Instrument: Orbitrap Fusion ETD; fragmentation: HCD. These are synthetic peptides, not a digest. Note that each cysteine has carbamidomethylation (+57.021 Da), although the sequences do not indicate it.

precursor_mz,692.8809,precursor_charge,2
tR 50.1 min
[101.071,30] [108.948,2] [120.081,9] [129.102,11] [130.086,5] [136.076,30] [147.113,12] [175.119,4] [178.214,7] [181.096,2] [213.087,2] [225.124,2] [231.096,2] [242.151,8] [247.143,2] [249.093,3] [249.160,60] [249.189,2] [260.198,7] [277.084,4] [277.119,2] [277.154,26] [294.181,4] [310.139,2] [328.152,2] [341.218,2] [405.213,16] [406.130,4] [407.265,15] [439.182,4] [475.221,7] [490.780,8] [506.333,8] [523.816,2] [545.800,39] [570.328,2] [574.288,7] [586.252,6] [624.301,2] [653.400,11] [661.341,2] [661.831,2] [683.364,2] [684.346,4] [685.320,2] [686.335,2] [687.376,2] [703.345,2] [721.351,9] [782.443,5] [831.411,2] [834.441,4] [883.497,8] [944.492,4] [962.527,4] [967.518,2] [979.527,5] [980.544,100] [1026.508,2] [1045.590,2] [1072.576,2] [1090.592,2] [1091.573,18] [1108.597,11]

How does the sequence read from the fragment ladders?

The precursor ion at m/z 692.8809 carries charge 2+, so its neutral mass is 1383.747 Da.

y ions in order from the C-terminus, measured from water plus a proton (19.018):
y1 147.113: +128.095 = K
y2 260.198: +113.085 = L/I
y3 407.265: +147.067 = F
y4 506.333: +99.068 = V
y5 653.400: +147.067 = F
y6 782.443: +129.043 = E
y7 883.497: +101.054 = T
y8 980.544: +97.047 = P
y9 1108.597: +128.053 = Q
Going from the last y ion to the whole peptide (MH+): 276.16 = perhaps L/I + Y (order unknown)

Start at 1.007 (a proton) and follow the b series from the N-terminus:
b2 277.154: +276.147 = perhaps L/I + Y (order unknown)
b3 405.213: +128.059 = Q

These singly charged ions give only part of the sequence: [276.147 Da]QPTEFVFLK. L is written for L/I.

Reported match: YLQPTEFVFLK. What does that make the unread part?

276.147 Da is YL, whose residues add up to 276.147.
Its calculated mass is 1383.744 Da, and the precursor gives 1383.747.

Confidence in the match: secure, 99%
Ion assignments:
m/z 101.071: imm(Q)
m/z 120.081: imm(F)
m/z 129.102: y(1)-H2O
m/z 130.086: y(1)-NH3
m/z 136.076: imm(Y)
m/z 147.113: y(1)
m/z 213.087: int. TE-H2O
m/z 231.096: int. TE
m/z 242.151: int. LQ
m/z 247.143: int. FV
m/z 249.160: a(2)
m/z 260.198: y(2)
m/z 277.119: int. EF
m/z 277.154: b(2)
m/z 310.139: int. PTE-H2O
m/z 328.152: int. PTE
m/z 405.213: b(3)
m/z 407.265: y(3)
m/z 475.221: int. PTEF
m/z 490.780: y(8)++
m/z 506.333: y(4)
m/z 545.800: y(9)-H2O++
m/z 574.288: int. PTEFV
m/z 653.400: y(5)
m/z 721.351: int. PTEFVF
m/z 782.443: y(6)
m/z 883.497: y(7)
m/z 962.527: y(8)-H2O
m/z 980.544: y(8)
m/z 1090.592: y(9)-H2O
m/z 1091.573: y(9)-NH3
m/z 1108.597: y(9)